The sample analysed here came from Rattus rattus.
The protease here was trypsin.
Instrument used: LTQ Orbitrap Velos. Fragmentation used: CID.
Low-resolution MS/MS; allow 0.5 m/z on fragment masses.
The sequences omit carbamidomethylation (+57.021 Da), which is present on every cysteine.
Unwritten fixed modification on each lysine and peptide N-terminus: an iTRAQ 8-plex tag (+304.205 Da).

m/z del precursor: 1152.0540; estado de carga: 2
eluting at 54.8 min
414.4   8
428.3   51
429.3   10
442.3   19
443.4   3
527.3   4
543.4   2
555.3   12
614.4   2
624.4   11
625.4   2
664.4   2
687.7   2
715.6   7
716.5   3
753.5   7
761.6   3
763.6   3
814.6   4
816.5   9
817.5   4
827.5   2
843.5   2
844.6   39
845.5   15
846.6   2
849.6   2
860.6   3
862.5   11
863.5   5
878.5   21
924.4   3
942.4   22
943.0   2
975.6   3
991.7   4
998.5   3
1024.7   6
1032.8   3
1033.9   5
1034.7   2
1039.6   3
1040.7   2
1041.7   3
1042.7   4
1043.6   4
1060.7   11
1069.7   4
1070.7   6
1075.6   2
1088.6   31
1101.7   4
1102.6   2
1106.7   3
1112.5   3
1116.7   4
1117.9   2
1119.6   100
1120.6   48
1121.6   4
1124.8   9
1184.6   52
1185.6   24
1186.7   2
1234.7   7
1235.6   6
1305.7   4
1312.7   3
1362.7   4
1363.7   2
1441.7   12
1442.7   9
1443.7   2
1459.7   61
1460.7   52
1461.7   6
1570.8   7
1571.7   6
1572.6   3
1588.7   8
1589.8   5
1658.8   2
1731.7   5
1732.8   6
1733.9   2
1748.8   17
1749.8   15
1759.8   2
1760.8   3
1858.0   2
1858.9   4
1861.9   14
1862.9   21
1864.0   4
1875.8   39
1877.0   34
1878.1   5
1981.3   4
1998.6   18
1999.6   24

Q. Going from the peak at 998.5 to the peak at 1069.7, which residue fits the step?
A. The interval measures 71.2 and matches alanine (A), residue mass 71.0.

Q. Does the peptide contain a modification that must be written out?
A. No, nothing to report.

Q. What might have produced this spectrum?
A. HLCEPGADGAETFADGVPR
Match confidence: 99%
Runners-up: nothing close

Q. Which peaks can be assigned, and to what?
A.
- 428.3: y4+
- 543.4: y5+ +D
- 614.4: y6+ +A
- 862.5: y8+ +TF
- 1119.6: y11+ +GAE
- 1234.7: y12+ +D
- 1305.7: y13+ +A
- 1362.7: y14+ +G
- 1459.7: y15+ +P
- 1588.7: y16+ +E
- 1748.8: y17+ +C
- 1861.9: y18+ +L
- 442.3: b1+ +H
- 555.3: b2+ +L
- 844.6: b4+ +CE
- 998.5: b6+ +PG
- 1069.7: b7+ +A
- 1184.6: b8+ +D
- 1312.7: b10+ +GA
- 1441.7: b11+ +E
- 1760.8: b14+ +TFA
- 1875.8: b15+ +D
- 1101.7: y11-H2O+
- 1570.8: y16-H2O+
- 1731.7: y17-NH3+
- 1858.0: b15-H2O+
- 414.4: a1+
- 527.3: a2+
- 816.5: a4+
- 1041.7: a7+
- 429.3: y4+ 13C
- 443.4: b1+ 13C
- 845.5: b4+ 13C
- 863.5: y8+ 13C
- 1120.6: y11+ 13C
- 1185.6: b8+ 13C
- 1235.6: y12+ 13C
- 1363.7: y14+ 13C
- 1460.7: y15+ 13C
- 1589.8: y16+ 13C
- 1749.8: y17+ 13C
- 1877.0: b15+ 13C

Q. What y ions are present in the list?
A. y4, y5, y6, y8, y11, y12, y13, y14, y15, y16, y17 and y18.

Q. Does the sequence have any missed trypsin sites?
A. None.

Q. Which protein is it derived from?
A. Chromodomain-helicase-DNA-binding protein 5 (Chd5, D3ZD32, Rattus norvegicus), residues 1472 to 1490 (other genes whose proteins hold it: 3).

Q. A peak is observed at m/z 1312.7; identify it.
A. The ion b10+ accounts for m/z 1312.7: the first 10 residues (HLCEPGADGA), charge 1+.